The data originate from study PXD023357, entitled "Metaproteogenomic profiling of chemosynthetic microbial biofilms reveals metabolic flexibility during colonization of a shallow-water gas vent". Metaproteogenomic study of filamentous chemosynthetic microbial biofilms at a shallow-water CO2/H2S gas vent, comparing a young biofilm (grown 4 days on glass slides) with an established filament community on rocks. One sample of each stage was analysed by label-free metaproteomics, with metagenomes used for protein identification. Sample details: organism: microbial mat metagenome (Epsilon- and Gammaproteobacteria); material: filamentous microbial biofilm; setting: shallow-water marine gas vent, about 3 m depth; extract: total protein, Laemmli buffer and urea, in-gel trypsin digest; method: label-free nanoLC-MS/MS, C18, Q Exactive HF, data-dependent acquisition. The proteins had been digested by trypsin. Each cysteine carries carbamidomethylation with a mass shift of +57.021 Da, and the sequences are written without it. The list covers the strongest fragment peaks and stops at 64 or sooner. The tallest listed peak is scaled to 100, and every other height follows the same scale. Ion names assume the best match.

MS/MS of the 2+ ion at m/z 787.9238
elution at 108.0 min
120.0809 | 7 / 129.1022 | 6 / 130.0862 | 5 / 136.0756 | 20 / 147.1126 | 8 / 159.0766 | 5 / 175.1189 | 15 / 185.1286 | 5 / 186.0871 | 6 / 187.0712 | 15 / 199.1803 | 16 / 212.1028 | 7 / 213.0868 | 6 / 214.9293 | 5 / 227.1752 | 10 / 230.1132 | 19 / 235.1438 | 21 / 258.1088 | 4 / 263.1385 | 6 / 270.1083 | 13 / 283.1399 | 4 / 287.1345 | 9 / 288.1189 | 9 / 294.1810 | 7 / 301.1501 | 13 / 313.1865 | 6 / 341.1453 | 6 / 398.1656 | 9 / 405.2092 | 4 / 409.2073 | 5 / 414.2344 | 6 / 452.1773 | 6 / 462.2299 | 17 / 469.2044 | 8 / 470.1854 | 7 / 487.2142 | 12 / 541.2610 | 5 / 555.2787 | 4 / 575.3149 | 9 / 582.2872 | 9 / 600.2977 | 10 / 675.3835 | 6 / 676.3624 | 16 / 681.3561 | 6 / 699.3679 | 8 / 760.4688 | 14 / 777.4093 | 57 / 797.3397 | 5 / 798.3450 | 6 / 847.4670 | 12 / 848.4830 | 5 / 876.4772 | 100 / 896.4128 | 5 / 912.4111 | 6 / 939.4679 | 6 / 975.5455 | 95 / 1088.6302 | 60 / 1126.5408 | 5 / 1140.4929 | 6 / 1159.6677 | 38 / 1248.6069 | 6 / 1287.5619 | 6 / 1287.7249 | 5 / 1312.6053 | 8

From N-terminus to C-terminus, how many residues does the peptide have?
It contains 15 residues.

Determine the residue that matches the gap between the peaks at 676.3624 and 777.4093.
The spacing of 101.0469 matches threonine (T), whose residue mass is 101.0477.

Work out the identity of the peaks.
175.1189: y1+, 405.2092: y3+, 462.2299: y4+, 575.3149: y5+, 676.3624: y6+, 777.4093: y7+, 876.4772: y8+, 975.5455: y9+, 1088.6302: y10+, 1159.6677: y11+, 1287.7249: y12+, 187.0712: b2+, 288.1189: b3+, 487.2142: b5+, 600.2977: b6+, 699.3679: b7+, 287.1345: y2-NH3+, 270.1083: b3-H2O+, 398.1656: b4-H2O+, 469.2044: b5-H2O+, 470.1854: b5-NH3+, 582.2872: b6-H2O+, 681.3561: b7-H2O+, 159.0766: a2+, 185.1286: int(AI), 212.1028: int(TQ-H2O), 230.1132: int(TQ), 283.1399: int(TQA-H2O), 301.1501: int(TQA), 313.1865: int(QAI), 414.2344: int(TQAI)

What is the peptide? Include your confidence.
GETQAIVVTTLGTER
Confidence: 99%

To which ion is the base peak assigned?
The signal at m/z 876.4772 corresponds to y8+, namely the last 8 residues (VTTLGTER), charge 1+.